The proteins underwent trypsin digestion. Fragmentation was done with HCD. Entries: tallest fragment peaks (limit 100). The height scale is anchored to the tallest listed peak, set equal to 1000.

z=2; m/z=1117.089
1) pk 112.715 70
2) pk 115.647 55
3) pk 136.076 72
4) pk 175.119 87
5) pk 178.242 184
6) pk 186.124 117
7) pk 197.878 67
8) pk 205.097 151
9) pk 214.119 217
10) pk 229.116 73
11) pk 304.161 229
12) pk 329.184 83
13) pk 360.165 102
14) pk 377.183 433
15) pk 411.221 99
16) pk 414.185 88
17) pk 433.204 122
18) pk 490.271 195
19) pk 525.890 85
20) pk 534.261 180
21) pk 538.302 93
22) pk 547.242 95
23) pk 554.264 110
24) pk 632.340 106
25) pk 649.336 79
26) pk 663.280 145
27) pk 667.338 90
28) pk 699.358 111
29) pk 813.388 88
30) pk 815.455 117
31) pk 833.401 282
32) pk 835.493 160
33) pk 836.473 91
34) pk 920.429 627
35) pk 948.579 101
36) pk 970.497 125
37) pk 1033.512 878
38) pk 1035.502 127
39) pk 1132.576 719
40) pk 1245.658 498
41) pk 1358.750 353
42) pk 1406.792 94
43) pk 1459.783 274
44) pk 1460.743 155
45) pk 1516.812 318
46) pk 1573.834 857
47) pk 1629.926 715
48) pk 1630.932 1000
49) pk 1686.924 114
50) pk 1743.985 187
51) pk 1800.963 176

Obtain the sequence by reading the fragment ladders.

For precursor m/z 1117.089 and charge 2+: neutral mass 2232.163 Da.

y series | from C-terminus | start H2O + H+ (19.018):
y1 175.119: +156.101 = R
y ion 534.261: +359.142 = a gap, left open
y ion 833.401: +299.140 = a gap, left open
y ion 920.429: +87.028 = S
y ion 1033.512: +113.083 = L/I
y ion 1132.576: +99.064 = V
y ion 1245.658: +113.082 = L/I
y ion 1358.750: +113.092 = L/I
y ion 1459.783: +101.033 = T
y ion 1516.812: +57.029 = G
y ion 1573.834: +57.022 = G
y ion 1686.924: +113.090 = L/I
How far from the last y ion to MH+? 546.25 = a gap, left open

b ions in order from the N-terminus, measured from a proton (1.007):
b2 205.097: +204.090 = possibly F + G
b3 304.161: +99.064 = V
b4 433.204: +129.043 = E
b ion 547.242: +114.038 = perhaps N, or G + G
b ion 1800.963: +1253.721 = a gap, left open
From the final b ion to the full peptide (MH+, water subtracted): 414.20 = a gap, left open

The complement of y 534.261 lies 101.05 from b 1800.963: T
The complement of y 175.119 lies 258.10 from b 1800.963: perhaps E + E

Result: [204.090 Da]VE[114.038 Da]LGGTLLVLS[299.140 Da]T[258.10 Da]R, incomplete where a mass is shown. L stands for leucine or isoleucine, which have the same mass.

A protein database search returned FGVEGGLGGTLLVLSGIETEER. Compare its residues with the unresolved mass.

- FG: calculated 204.090, observed 204.090
- GG: calculated 114.043, observed 114.038
- GIE: calculated 299.148, observed 299.140
- EE: calculated 258.085, observed 258.10
Its calculated mass is 2232.164 Da, and the precursor gives 2232.163.

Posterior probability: 99%
Labelled peaks: y1 at 175.12, b2 at 205.10, int VE at 229.12, b3 at 304.16, b4 at 433.20, y4 at 534.26, b6 at 547.24, y5 at 663.28, b8-H2O at 699.36, y7 at 833.40, y8 at 920.43, b11-H2O at 970.50, y9 at 1033.51, y10 at 1132.58, y11 at 1245.66, y12 at 1358.75, y13 at 1459.78, y14 at 1516.81, y15 at 1573.83, y16 at 1686.92, b19 at 1800.96